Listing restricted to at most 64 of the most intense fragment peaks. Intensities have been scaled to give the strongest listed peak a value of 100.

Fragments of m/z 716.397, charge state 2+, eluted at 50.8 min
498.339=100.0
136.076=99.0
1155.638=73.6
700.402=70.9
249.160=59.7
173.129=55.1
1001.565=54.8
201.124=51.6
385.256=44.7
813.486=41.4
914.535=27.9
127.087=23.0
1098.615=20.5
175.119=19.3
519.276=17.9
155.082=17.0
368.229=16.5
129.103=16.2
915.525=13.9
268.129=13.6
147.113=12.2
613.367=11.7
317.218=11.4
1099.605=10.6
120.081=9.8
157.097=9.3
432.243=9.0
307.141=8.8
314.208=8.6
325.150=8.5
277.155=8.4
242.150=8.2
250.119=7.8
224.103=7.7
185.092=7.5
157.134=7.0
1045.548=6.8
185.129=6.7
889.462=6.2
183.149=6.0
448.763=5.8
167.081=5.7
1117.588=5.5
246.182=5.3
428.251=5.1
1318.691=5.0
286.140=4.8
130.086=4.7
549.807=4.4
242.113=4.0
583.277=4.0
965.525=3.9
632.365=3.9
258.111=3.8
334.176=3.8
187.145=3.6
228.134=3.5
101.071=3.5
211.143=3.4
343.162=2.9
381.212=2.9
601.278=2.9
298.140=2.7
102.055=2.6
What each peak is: 175.119 is y1, 385.256 is y3, 498.339 is y4, 613.367 is y5, 700.402 is y6, 813.486 is y7, 914.535 is y8, 1001.565 is y9, 1098.615 is y10, 549.807 is y10++, 1155.638 is y11, 1318.691 is y12, 277.155 is b2, 334.176 is b3, 368.229 is y3-NH3, 448.763 is y8-H2O++, 249.160 is a2, 127.087 is internal GP-CO, 155.082 is internal GP, 157.097 is internal PS-CO, 167.081 is internal PS-H2O, 173.129 is internal IS-CO, 183.149 is internal IP-CO, 185.092 is internal PS, 201.124 is internal IS, 211.143 is internal IP, 224.103 is internal GPS-H2O, 242.113 is internal GPS, 268.129 is internal PST-H2O, 286.140 is internal PST, 343.162 is internal GPST, 136.076 is Imm-Y
ID: LYGPSTISDIPIR (very strong, 99%)
Share of listed intensity explained: 79%
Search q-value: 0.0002
From protein: ATPase AAA (TPE_0958, S6A898)
Neutral mass: 1430.779 Da
Order not fixed by the main ion series: P11-I12

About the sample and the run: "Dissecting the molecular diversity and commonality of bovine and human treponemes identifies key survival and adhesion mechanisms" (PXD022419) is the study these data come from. Conditions of this sample: organism: Treponema pedis; material: cell pellet. Proteins were subjected to digestion with trypsin. What were the spectra measured on? Q Exactive.